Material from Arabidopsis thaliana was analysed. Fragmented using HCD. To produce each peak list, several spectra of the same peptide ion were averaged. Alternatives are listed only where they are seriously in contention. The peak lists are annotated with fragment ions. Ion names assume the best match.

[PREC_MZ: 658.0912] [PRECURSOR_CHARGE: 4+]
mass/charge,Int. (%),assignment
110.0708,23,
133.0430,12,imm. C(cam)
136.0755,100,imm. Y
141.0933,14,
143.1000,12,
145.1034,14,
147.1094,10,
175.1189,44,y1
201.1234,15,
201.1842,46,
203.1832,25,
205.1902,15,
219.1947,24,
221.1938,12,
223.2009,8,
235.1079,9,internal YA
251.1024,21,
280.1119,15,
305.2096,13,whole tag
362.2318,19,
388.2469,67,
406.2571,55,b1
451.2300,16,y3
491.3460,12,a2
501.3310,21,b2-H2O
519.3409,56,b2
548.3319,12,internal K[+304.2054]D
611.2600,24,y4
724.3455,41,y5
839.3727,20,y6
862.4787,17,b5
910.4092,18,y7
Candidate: [+304.2054]-TIIDDFK[+304.2054]DYADLC[+57.0215]FER
Conf.: 99%
Lower-ranked matches: none
PTMs: an iTRAQ 8-plex tag on the N-terminus, an iTRAQ 8-plex tag on K7 and carbamidomethylation on C13
Bonds covered: 9 of 15
Species: Arabidopsis thaliana